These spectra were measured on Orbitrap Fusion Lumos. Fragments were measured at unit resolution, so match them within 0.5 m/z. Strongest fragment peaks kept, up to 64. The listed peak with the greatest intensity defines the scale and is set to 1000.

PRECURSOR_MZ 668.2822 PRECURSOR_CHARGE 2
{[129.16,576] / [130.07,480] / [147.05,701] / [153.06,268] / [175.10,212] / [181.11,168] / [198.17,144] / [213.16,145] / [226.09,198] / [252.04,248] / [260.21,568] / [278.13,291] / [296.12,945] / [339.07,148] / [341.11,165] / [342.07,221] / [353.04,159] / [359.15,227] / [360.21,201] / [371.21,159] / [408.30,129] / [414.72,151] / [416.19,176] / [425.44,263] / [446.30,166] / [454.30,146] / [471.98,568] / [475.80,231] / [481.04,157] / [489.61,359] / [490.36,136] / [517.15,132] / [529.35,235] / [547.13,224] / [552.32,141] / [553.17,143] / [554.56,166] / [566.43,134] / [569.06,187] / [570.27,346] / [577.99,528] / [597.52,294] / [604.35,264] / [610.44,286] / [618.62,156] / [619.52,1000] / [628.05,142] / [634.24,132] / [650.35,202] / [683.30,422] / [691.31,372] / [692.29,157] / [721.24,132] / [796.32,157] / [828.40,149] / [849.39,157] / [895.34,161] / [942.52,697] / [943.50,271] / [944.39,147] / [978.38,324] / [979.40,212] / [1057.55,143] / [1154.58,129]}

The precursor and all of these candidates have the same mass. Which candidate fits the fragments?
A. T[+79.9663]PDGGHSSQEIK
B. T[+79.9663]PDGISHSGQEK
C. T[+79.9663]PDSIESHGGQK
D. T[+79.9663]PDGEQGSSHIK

Select A (T[+79.9663]PDGGHSSQEIK). Matched b and y ion counts: 13 for A, 7 for B, 9 for C and 9 for D.

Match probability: 99%
Assigned peaks: 147.05: y1; 260.21: y2; 604.35: y5; 691.31: y6; 828.40: y7; 414.72: y7++; 942.52: y9; 471.98: y9++; 1057.55: y10; 529.35: y10++; 1154.58: y11; 577.99: y11++; 129.16: y1-H2O; 371.21: y3-H2O; 181.11: b2-H3PO4; 296.12: b3-H3PO4; 634.24: b7-H3PO4; 721.24: b8-H3PO4; 849.39: b9-H3PO4; 425.44: b9-H3PO4++; 978.38: b10-H3PO4; 489.61: b10-H3PO4++; 619.52: precursor-H3PO4++; 692.29: y6 isotope; 943.50: y9 isotope; 979.40: b10-H3PO4 isotope